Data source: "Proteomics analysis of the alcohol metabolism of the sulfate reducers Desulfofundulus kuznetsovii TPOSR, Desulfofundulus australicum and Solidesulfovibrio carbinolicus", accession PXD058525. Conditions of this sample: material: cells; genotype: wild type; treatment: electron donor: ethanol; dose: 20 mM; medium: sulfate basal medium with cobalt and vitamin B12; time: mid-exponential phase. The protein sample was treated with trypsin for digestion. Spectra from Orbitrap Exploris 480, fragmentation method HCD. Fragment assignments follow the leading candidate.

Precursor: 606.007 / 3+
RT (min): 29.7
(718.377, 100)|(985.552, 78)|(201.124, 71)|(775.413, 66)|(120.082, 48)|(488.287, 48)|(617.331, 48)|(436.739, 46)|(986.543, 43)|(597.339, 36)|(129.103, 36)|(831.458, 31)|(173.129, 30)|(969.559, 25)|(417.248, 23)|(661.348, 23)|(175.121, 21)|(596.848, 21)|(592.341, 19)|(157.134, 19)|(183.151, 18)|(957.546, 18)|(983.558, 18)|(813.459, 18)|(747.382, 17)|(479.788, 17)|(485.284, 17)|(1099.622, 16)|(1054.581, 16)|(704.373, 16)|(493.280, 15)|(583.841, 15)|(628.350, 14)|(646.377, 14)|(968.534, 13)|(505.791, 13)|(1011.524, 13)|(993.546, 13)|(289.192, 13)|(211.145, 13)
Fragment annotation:
289.192 y3 +AAK
417.248 y5 +GA
488.287 y6 +A
617.331 y7 +E
718.377 y8 +T
831.458 y9 +L
646.377 b6
775.413 b7 +E
436.739 b8^2 +P
985.552 b9 +L
493.280 b9^2
129.103 y1-18
201.124 y2-17
813.459 y9-18
968.534 b9-17
183.151 int(PL-28)
211.145 int(PL)
120.082 imm. F
Call: AGFTRLEPLLTEAGAAAK
Probability: 99%
PTMs: none; Elemental formula: C81H134N22O25; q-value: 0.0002; Protein match: Methionine synthase (C3Y92_10120, A0A4V0YQU9); Neutral mass: 1814.999 Da